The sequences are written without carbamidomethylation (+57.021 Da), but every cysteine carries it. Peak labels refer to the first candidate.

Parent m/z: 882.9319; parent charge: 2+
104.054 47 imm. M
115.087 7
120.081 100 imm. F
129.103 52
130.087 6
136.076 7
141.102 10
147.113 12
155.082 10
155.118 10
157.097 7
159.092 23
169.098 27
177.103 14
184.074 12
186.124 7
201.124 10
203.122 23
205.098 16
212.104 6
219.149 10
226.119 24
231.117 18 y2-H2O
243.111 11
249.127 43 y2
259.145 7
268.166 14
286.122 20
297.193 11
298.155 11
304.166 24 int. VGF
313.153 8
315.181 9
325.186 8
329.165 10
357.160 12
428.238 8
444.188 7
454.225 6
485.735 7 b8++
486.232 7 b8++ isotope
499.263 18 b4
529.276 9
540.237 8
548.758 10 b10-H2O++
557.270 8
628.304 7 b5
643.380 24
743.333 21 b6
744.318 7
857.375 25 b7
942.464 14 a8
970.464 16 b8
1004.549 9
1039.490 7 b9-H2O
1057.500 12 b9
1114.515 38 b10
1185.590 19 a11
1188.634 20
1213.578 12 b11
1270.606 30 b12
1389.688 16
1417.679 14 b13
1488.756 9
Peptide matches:
- NRLDEDNLSGVGFVMV [almost certain, 99%]
PTMs: none | Error: -1.1 ppm | Bond coverage: 11 of 15 | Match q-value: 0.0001 | Source protein: Glycylpeptide N-tetradecanoyltransferase (gtt-1, Q7S3C8) | Measured neutral mass: 1763.849 Da

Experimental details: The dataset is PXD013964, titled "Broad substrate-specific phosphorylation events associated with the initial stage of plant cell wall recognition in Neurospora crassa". Species of origin: Neurospora crassa. Experimental condition: strain: FGSC 2489; genotype: wild type; medium: Vogel's salts, pre-grown on 2% sucrose; treatment: D-xylose; dose: 2 mM; time: 2 minute. The digestion used trypsin. The instrument in this experiment was Q Exactive.